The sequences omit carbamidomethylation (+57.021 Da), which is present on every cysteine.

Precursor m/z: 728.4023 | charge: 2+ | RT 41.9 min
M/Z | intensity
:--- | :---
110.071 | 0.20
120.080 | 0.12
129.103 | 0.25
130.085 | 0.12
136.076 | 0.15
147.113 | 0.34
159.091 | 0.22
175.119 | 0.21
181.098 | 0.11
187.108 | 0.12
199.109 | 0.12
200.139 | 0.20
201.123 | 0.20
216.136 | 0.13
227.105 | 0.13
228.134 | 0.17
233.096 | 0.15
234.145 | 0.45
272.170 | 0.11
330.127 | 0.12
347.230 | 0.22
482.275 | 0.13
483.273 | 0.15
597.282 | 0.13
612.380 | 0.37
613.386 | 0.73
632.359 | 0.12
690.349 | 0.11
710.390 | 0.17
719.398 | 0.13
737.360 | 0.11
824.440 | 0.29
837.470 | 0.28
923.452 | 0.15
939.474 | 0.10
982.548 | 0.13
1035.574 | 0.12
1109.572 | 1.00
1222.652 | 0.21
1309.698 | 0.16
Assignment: LGWVRPDLGDLSK
Confidence: 0.90
Other candidates: none
Mods: none; Monoisotopic mass: 1454.7882 Da; Bonds covered: 4 of 12; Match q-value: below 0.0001; Taxon: Bos taurus; Observed mass: 1454.790 Da
Peak assignments: y1-H2O (129.103) | y1-NH3 (130.085) | y1 (147.113) | imm(W) (159.091) | int LS (201.123) | y2-H2O (216.136) | y2 (234.145) | y3 (347.230) | int RPDL (482.275) | y6 (632.359) | prec-H2O^2 (719.398) | b7 (824.440) | y9-H2O (982.548) | b10 (1109.572) | b11 (1222.652) | b12 (1309.698)

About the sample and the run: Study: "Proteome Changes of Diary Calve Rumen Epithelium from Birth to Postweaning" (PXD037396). Sample species: Bos taurus. Experimental condition: strain: Holstein; material: rumen epithelium. Proteins were cut into peptides with trypsin. Setup: Q Exactive HF, HCD.